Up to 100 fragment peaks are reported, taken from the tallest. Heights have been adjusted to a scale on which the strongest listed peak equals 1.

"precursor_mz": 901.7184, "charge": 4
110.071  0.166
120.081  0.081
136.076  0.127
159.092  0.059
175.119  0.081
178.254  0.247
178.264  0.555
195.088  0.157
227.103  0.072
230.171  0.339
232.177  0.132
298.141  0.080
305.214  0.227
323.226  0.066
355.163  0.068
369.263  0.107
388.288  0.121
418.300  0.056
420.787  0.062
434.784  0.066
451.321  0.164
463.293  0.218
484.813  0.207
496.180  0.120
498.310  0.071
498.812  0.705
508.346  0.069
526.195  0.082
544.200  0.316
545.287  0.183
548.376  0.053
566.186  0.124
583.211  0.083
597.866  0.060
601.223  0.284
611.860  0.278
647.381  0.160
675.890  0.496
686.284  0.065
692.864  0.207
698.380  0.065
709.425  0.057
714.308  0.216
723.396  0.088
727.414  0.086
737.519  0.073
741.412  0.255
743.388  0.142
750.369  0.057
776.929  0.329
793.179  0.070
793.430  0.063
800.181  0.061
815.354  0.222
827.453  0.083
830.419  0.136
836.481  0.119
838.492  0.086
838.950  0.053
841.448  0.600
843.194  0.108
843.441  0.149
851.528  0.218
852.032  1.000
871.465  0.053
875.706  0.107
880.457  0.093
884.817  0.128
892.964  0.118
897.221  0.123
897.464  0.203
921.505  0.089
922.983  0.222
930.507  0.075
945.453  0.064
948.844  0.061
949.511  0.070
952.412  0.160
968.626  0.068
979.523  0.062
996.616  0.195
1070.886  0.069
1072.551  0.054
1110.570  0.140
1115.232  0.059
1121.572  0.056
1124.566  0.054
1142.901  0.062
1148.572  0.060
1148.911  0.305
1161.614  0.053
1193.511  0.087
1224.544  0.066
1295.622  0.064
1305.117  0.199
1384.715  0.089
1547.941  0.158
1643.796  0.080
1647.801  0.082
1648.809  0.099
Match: (+304.21)-K(+304.21)MGAPEAGMAEYLFDK(+304.21)HTLGHGDES (almost certain)
Modified residues: a TMTpro tag on the N-terminus, a TMTpro tag on K1 and a TMTpro tag on K16
Theoretical neutral mass: 3602.8319 Da
Matched intensity: 51%
Cleavages seen: 19 of 24
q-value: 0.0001
Residues the ladder does not order: P5-E6, H21-S25
Assigned peaks: b4++ 498.812 | b11++ 841.448 | b8++ 675.890 | b10++ 776.929 | y5 544.200 | y6 601.223 | b6++ 611.860 | b9++ 741.412 | whole tag 305.214 | y8 815.354 | b12++ 922.983 | b2-NH3 851.528 | b3++ 463.293 | y7 714.308 | y10++ 692.864 | prec-NH3++++ 897.464 | b4 996.616 | immonium H 110.071 | b7++ 647.381 | y9 952.412 | internal GH 195.088 | b15++ 1110.570 | b16+++ 884.817 | immonium Y 136.076 | prec-H2O++++ 897.221 | b1++ 369.263 | y13++ 880.457 | y10 1384.715 | y6-H2O 583.211 | y5-H2O 526.195 | immonium F 120.081 | internal APE 298.141 | b17+++ 930.507 | b1 737.519 | internal PE 227.103 | internal GAPE 355.163 | a4 968.626 | b2++ 434.784 | y21-H2O++ 1295.622 | b13++ 979.523 | y11++ 750.369

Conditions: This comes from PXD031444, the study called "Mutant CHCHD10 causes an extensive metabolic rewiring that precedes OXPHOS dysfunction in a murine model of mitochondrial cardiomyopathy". The analysed material came from Mus musculus. Recorded for this sample: material: heart. Digestion enzyme: trypsin. Instrument: Orbitrap Fusion Lumos (fragmentation by HCD).